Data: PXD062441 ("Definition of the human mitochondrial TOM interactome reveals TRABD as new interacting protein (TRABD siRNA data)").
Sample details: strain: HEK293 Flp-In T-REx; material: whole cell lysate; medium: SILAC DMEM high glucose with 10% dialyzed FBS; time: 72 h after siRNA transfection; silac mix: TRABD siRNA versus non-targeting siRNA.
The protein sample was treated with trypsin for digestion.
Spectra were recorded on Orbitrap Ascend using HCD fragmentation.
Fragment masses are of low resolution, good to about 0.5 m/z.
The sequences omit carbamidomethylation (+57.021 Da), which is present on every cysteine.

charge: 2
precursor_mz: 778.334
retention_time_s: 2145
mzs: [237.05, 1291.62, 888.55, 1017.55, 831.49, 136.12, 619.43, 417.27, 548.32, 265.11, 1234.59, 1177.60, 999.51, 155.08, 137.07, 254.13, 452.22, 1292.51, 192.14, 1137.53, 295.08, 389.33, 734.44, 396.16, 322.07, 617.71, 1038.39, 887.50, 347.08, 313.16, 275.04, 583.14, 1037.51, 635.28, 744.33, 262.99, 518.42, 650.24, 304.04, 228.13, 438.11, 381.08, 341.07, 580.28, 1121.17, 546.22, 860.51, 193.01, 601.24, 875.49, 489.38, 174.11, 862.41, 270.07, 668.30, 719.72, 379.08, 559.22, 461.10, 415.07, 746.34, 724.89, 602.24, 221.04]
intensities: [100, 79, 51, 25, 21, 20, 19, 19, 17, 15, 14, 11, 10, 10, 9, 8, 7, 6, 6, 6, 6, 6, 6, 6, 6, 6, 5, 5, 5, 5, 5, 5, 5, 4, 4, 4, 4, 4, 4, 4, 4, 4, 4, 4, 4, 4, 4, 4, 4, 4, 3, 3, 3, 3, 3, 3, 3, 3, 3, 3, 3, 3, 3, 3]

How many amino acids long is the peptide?
Residue count: 14.

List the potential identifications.
1. TYGGCEGPDAMYVK(+8.01), probability 99%

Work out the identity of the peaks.
136.12 imm. Y; 155.08 y1; 237.05 a2; 254.13 y2; 265.11 b2; 322.07 b3; 379.08 b4; 417.27 y3; 548.32 y4; 619.43 y5; 650.24 b6-H2O; 668.30 b6; 734.44 y6; 831.49 y7; 888.55 y8; 999.51 y9-H2O; 1017.55 y9; 1177.60 y10; 1234.59 y11; 1291.62 y12; 1292.51 y12+i

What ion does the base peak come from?
The ion observed at m/z 237.05 is a2. It represents the first 2 residues (TY), charge 1+, minus CO.